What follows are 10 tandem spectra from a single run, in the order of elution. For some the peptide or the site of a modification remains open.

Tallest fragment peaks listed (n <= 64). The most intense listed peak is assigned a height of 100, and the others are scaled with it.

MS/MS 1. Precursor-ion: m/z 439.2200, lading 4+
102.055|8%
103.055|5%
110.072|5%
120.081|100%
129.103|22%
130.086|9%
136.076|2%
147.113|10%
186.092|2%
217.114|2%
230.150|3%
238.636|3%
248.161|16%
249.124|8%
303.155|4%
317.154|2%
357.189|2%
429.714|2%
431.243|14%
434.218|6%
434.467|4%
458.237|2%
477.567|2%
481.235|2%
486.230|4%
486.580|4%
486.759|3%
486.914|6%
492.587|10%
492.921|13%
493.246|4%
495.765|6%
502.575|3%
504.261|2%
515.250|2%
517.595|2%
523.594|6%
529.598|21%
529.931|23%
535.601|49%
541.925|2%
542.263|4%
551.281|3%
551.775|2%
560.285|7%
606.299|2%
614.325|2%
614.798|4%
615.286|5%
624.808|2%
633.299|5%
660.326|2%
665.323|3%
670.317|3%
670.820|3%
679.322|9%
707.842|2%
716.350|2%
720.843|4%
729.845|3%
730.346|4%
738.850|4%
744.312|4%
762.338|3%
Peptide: DLVDDIFTVTEDEIK at M+2, probability 25%; SWAPNLYELDSDLTK at M+2, probability 10%
Matched peaks under the best match: 120.081 (imm(F)); 129.103 (y1-H2O+); 147.113 (y1+); 130.086 (y1-NH3+); 102.055 (imm(E)); 434.218 (p-H2O++++); 633.299 (y5+); 615.286 (y5-H2O+); 434.467 (p-NH3++++); 317.154 (y5++); 716.350 (y6-H2O+); 504.261 (y4+)

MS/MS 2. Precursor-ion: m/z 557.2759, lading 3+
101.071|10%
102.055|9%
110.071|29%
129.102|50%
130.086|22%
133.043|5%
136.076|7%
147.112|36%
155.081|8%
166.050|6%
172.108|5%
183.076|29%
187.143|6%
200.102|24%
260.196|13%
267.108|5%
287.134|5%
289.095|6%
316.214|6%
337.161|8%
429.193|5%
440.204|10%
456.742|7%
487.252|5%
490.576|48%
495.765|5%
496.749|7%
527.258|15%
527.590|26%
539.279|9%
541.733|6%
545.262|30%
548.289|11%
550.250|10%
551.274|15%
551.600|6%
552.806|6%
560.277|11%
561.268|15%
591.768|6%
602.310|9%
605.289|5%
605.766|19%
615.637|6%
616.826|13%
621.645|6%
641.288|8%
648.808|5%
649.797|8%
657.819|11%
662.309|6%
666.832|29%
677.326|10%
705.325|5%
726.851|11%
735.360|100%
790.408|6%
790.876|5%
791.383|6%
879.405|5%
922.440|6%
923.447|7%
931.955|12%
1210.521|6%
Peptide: AQHEREQLEC(cam)QLK at M+1, probability 99%
Modifications: carbamidomethylation on C10
Residues the ladder does not order: A1-Q2, R5-Q7
Matched peaks: 735.360 (y11++); 129.102 (y1-H2O+); 490.576 (y11+++); 147.112 (y1+); 666.832 (y10++); 110.071 (imm(H)); 183.076 (b2-NH3+); 200.102 (b2+); 130.086 (y1-NH3+); 561.268 (b9++); 260.196 (y2+); 548.289 (y4+); 726.851 (y11-NH3++); 677.326 (y5+); 101.071 (imm(Q)); 440.204 (b7++); 602.310 (y9++); 102.055 (imm(E)); 337.161 (b3+); 641.288 (b10++); 496.749 (b8++); 791.383 (y12-NH3++ isotope); 289.095 (internal C(cam)Q); 790.408 (y6+); 133.043 (imm(C(cam))); 172.108 (a2+); 790.876 (y12-NH3++); 879.405 (b7+); 267.108 (internal HE)

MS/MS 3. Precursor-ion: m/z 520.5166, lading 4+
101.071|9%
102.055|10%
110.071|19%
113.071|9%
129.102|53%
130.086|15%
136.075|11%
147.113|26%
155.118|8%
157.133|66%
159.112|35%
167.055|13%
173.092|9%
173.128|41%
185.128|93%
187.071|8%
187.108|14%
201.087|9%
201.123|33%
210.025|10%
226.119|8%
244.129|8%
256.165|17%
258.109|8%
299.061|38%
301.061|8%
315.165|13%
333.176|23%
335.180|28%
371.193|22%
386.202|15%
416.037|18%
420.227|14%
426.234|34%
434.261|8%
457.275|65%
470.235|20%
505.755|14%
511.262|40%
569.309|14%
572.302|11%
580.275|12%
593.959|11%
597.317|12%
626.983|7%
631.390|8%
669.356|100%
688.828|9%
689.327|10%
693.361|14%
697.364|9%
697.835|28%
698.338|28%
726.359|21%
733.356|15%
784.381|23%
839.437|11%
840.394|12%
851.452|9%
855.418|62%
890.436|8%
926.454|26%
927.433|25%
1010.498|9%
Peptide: LSVAN(deam)KAPGTEGQQQVHGEK, probability 90%
Modifications: deamidation on N5
Residues the ladder does not order: L1-S2, A4-K6, P8-E11, G12-Q14, G18-E19
Matched peaks: 129.102 (y1-H2O+); 173.128 (a2+); 201.123 (b2+); 698.338 (y13++ isotope); 697.835 (y13++); 147.113 (y1+); 333.176 (y3+); 470.235 (y4+); 110.071 (imm(H)); 386.202 (internal AN(deam)KA); 733.356 (y14++); 130.086 (y1-NH3+); 569.309 (y5+); 505.755 (y9++); 315.165 (y3-H2O+); 597.317 (b6-NH3+); 593.959 (y17+++); 102.055 (imm(E)); 689.327 (y13-NH3++); 697.364 (y6+); 101.071 (imm(Q)); 688.828 (y13-H2O++); 1010.498 (y9+); 890.436 (y17++); 226.119 (internal APG); 626.983 (y18+++)

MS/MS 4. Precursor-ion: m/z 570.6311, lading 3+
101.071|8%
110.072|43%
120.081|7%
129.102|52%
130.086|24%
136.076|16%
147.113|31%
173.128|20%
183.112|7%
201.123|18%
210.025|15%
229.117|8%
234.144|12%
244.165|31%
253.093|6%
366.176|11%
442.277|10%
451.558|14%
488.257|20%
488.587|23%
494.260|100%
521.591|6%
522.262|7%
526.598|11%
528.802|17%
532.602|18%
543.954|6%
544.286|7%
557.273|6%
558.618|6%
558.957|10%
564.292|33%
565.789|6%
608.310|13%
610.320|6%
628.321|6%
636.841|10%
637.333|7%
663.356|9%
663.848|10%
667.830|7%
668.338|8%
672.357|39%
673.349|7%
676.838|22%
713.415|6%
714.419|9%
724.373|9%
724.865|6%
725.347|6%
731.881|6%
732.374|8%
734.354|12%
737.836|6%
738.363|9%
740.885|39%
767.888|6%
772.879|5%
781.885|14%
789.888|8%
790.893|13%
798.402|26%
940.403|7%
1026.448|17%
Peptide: LDHATDRFRSLYSK at M+1, probability 99%
Modifications: none
Residues the ladder does not order: T5-D6, R7-Y12
Matched peaks: 494.260 (y12+++); 129.102 (y1-H2O+); 110.072 (imm(H)); 672.357 (y11++); 740.885 (y12++); 564.292 (p-H2O+++); 147.113 (y1+); 798.402 (y13++); 130.086 (y1-NH3+); 201.123 (a2+); 532.602 (y13+++); 528.802 (y8++); 136.076 (imm(Y)); 781.885 (b13++); 234.144 (y2+); 366.176 (b3+); 663.848 (y11-NH3++); 636.841 (y10++); 738.363 (b12++); 663.356 (y11-H2O++); 789.888 (y13-NH3++); 732.374 (y12-NH3++); 229.117 (b2+); 120.081 (imm(F)); 628.321 (y10-NH3++); 731.881 (y12-H2O++); 253.093 (internal DH); 772.879 (b13-H2O++)

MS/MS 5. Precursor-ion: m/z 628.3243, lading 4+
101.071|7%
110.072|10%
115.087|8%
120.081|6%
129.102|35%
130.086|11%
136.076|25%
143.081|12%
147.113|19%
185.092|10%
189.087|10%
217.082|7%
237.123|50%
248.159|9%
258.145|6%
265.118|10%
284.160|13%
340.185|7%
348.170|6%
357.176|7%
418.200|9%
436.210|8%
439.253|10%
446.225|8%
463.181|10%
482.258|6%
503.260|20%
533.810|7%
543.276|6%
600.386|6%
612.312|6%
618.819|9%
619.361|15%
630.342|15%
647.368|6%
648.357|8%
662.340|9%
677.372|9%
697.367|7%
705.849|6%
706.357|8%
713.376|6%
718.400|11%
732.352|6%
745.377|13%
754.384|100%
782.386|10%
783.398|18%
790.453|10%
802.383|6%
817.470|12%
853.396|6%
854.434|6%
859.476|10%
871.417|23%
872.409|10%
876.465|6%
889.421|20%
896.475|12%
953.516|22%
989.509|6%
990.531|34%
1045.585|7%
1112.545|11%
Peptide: KESTPSTASLPSYDSVTKPEKEK at M+1, probability 99%
Modifications: none
Residues the ladder does not order: K1-E2, S3-T4, S6-A8, Y13-D14, S15-V16, T17-K18, P19-K21
Matched peaks: 754.384 (y13++); 129.102 (y1-H2O+); 136.076 (imm(Y)); 871.417 (b9-H2O+); 503.260 (y13+++); 889.421 (b9+); 147.113 (y1+); 630.342 (y5+); 745.377 (b21+++); 130.086 (y1-NH3+); 872.409 (b9-NH3+); 185.092 (internal PS); 859.476 (y7+); 463.181 (internal PSYD); 189.087 (internal ST); 662.340 (y11++); 446.225 (b4+); 436.210 (b9-H2O++); 1045.585 (y9+); 217.082 (internal ES); 357.176 (b7-H2O++); 258.145 (b2+); 705.849 (y12++); 543.276 (b5+); 854.434 (y15++); 802.383 (b8+)

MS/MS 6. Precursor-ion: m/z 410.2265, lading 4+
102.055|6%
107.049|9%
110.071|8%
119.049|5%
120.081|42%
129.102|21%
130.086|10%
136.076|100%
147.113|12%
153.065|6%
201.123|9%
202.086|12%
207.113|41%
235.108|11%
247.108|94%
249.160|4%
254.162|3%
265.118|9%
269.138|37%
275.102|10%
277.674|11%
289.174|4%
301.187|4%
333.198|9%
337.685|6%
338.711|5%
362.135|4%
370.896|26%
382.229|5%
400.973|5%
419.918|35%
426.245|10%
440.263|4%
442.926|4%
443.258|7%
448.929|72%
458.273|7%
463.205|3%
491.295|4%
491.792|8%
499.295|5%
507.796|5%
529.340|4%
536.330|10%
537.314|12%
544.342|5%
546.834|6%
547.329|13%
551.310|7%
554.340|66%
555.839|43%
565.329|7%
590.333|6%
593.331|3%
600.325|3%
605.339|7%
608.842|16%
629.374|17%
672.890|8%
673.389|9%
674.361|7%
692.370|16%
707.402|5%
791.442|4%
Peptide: EYSFLRTSVPRGPK at M+1, probability 99%
Modifications: none
Residues the ladder does not order: E1-Y2, R6-V9, P10-R11, G12-P13
Matched peaks: 136.076 (imm(Y)); 448.929 (y12+++); 554.340 (y5+); 555.839 (y10++); 120.081 (imm(F)); 207.113 (internal SF-CO); 419.918 (y11+++); 370.896 (y10+++); 129.102 (y1-H2O+); 629.374 (y11++); 547.329 (y10-NH3++); 147.113 (y1+); 537.314 (y5-NH3+); 277.674 (y5++); 235.108 (internal SF); 275.102 (b2-H2O+); 130.086 (y1-NH3+); 265.118 (a2+); 673.389 (y12++ isotope); 333.198 (y9+++); 672.890 (y12++); 458.273 (internal LRTS); 546.834 (y10-H2O++); 102.055 (a1+); 499.295 (y9++); 440.263 (y4-NH3+); 362.135 (b3-H2O+); 301.187 (y3+); 254.162 (internal PR)

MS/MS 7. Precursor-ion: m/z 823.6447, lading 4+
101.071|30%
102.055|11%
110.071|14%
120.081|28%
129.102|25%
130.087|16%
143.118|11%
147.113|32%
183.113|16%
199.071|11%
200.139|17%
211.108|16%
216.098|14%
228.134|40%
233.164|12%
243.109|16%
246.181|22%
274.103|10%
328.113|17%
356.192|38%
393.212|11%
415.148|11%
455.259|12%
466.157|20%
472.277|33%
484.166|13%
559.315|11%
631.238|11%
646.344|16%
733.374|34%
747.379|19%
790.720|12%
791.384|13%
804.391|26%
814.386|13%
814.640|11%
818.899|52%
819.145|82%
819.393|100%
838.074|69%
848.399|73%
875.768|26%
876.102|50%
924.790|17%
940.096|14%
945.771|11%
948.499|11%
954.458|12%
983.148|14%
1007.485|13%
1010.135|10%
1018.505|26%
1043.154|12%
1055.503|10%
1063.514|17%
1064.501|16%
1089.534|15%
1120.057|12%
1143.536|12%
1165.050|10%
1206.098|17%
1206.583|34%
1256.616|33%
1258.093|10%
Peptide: QSESSFITGDINSSASLNREPYRETSMGVK at M+1, probability 90%
Modifications: none
Residues the ladder does not order: E3-S5, G9-D10, N12-G28
Matched peaks: 819.393 (p-NH3++++ isotope); 819.145 (p-NH3++++); 838.074 (y23+++); 818.899 (p-H2O++++); 876.102 (y24+++ isotope); 1256.616 (y23++); 147.113 (y1+); 101.071 (a1+); 120.081 (imm(F)); 875.768 (y24+++); 804.391 (y22+++); 129.102 (y1-H2O+); 246.181 (y2+); 328.113 (b3-NH3+); 1063.514 (y19++); 924.790 (y25+++); 130.087 (y1-NH3+); 216.098 (b2+); 791.384 (y29++++); 1120.057 (y20++); 954.458 (y17-NH3++); 102.055 (imm(E)); 199.071 (b2-NH3+); 415.148 (b4-NH3+); 274.103 (internal TGD)

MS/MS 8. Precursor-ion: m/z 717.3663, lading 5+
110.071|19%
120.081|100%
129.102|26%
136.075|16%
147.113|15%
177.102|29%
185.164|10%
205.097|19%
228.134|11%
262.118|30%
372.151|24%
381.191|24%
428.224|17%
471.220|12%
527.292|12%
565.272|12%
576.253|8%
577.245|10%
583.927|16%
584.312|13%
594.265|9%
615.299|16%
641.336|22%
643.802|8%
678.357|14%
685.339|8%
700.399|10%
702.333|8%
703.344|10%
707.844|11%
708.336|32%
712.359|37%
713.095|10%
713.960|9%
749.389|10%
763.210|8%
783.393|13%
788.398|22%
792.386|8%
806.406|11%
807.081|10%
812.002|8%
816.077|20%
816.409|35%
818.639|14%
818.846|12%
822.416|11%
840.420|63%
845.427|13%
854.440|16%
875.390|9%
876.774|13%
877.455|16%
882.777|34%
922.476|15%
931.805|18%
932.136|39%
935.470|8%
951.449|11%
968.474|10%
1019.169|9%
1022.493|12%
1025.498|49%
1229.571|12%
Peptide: SRSFSLASSSNSPISQRRPSQNAISFFNVGHSK at M+2, probability 85%
Modifications: none
Residues the ladder does not order: S1-S5, S8-N22, G30-S32
Matched peaks: 120.081 (imm(F)); 932.136 (b26+++ isotope); 816.409 (b23+++ isotope); 882.777 (b25+++); 177.102 (y3-H2O++); 129.102 (y1-H2O+); 788.398 (y7+); 641.336 (y6+); 816.077 (b23+++); 110.071 (imm(H)); 931.805 (b26+++); 428.224 (y4+); 147.113 (y1+); 678.357 (b6+); 565.272 (b5+); 527.292 (y5+); 1022.493 (y9+); 968.474 (y27+++); 749.389 (b7+); 792.386 (b22+++); 935.470 (y8+)

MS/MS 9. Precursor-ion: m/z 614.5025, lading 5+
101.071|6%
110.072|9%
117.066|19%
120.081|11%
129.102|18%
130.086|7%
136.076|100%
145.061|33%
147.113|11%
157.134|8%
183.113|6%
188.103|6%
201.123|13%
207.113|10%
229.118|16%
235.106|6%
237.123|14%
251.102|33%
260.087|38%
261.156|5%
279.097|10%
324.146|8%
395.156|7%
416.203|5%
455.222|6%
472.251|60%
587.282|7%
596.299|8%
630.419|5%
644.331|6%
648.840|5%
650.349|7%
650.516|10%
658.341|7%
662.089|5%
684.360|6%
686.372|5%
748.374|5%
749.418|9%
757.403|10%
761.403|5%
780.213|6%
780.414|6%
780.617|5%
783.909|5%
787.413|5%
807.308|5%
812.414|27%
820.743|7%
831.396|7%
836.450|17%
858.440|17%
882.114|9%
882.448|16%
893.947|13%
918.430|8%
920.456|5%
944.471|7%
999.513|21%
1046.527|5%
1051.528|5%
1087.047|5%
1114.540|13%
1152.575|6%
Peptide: SGDYALERMGVTYGAQAHLKSPFDPNNK at M+2, probability 99%
Modifications: none
Residues the ladder does not order: S1-G2, E7-V11, A15-Q16, H18-L19, P22-F23
Matched peaks: 136.076 (imm(Y)); 472.251 (y4+); 260.087 (b3+); 251.102 (internal DY-CO); 145.061 (b2+); 812.414 (y15++); 117.066 (a2+); 129.102 (y1-H2O+); 858.440 (y23+++); 882.448 (y24+++ isotope); 201.123 (internal VT); 893.947 (y16++); 120.081 (imm(F)); 147.113 (y1+); 279.097 (internal DY); 207.113 (internal YA-CO); 110.072 (imm(H)); 882.114 (y24+++); 918.430 (y8+); 596.299 (y16+++); 944.471 (y17++); 130.086 (y1-NH3+); 820.743 (y22+++); 831.396 (y7+); 587.282 (y5+); 235.106 (internal YA); 684.360 (y12++); 101.071 (imm(Q)); 455.222 (y4-NH3+); 183.113 (internal VT-H2O); 188.103 (y3++); 1046.527 (y9+); 648.840 (y11++); 261.156 (y2+); 416.203 (y7++); 783.909 (y14++)

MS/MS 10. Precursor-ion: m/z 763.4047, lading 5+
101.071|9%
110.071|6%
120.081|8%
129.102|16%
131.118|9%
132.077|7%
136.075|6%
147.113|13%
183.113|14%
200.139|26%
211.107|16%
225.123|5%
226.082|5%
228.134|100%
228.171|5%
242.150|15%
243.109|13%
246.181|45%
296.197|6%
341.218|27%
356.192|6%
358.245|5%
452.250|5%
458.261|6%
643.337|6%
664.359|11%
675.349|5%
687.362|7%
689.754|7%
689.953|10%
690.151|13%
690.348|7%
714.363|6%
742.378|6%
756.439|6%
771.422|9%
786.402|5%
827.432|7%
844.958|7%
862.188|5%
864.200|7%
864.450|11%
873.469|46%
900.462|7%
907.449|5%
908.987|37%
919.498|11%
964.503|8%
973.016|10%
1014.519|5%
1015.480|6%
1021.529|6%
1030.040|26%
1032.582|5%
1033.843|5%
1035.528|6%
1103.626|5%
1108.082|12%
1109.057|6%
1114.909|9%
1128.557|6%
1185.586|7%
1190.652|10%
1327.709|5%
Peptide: INLQGDIVDRGSTNLGVNQAGFTLHSAIYAARPDVK at M+2, probability 99%
Modifications: none
Residues the ladder does not order: I1-N2, G5-N14, T23-L24, A30-R32, P33-D34
Matched peaks: 228.134 (b2+); 873.469 (y16++); 246.181 (y2+); 908.987 (y17++); 341.218 (b3+); 1030.040 (y19++); 200.139 (a2+); 129.102 (y1-H2O+); 211.107 (b2-NH3+); 242.150 (internal LQ); 243.109 (internal NQ); 147.113 (y1+); 1108.082 (y21++); 664.359 (y12++); 919.498 (y8+); 1190.652 (y11+); 973.016 (y18++); 101.071 (imm(Q)); 771.422 (y14++); 1114.909 (y32+++); 964.503 (y18-NH3++); 120.081 (imm(F)); 844.958 (y15++); 827.432 (b16++); 756.439 (y7+); 110.071 (imm(H)); 356.192 (internal NLQ); 742.378 (b14++); 1021.529 (y19-NH3++); 136.075 (imm(Y)); 458.261 (y4+); 452.250 (b4-NH3+); 1327.709 (y12+); 1103.626 (y10+); 1032.582 (y9+); 228.171 (y2-H2O+)

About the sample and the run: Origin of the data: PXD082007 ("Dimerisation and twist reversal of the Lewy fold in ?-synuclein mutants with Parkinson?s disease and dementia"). The biological source of the sample is Homo sapiens. Proteins were cut into peptides with trypsin. Method used for fragmentation: HCD.